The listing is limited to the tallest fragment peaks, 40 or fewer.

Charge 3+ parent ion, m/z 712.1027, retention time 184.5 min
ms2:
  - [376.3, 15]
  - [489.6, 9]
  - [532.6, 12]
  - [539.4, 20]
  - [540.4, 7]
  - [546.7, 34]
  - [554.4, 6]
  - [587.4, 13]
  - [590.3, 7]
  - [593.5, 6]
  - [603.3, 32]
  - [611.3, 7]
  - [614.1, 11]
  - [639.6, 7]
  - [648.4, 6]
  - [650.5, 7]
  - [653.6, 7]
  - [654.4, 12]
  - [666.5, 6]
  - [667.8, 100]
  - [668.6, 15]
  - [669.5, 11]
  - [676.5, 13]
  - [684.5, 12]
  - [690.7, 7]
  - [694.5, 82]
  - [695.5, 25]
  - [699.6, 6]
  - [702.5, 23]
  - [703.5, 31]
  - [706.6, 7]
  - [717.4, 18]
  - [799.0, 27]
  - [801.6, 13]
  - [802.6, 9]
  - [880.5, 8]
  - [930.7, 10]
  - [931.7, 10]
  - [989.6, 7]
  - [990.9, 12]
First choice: [TMT6plex]-K[TMT6plex]FPFILEVYYK[TMT6plex]
Assignment confidence: secure, 99%
Could also be: nothing close
Formula: C99[13C]12H167N16[15N]3O22 | Theoretical neutral mass: 2133.2847 Da | Precursor mass error: +0.7 ppm | Explained intensity: 45% | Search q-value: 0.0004 | Protein: Protein CEBPZOS (Cebpzos, Q8BTE5) | Organism: Mus musculus | Order not fixed by the main ion series: F2-I5
Peaks accounted for: y1 = 376.3, y2 = 539.4, y2 isotope = 540.4, b5^2+ = 546.7, b1 = 587.4, b6^2+ = 603.3, b7^2+ = 667.8, y3-H2O = 684.5, y3 = 702.5, a2 = 706.6, y4 = 801.6, y4 isotope = 802.6, b10^2+ = 880.5, y5 = 930.7

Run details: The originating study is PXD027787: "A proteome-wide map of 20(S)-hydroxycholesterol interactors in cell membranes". The sample under study is from Mus musculus. Recorded for this sample: strain: NIH3T3; material: cell lysate; extract: biotinylated 20(S)-hydroxycholesterol probe pulldown; method: TMT10plex labelling, real-time search. Protease used: trypsin. Fragmentation = CID. Expect fragment mass errors of up to 0.5 m/z.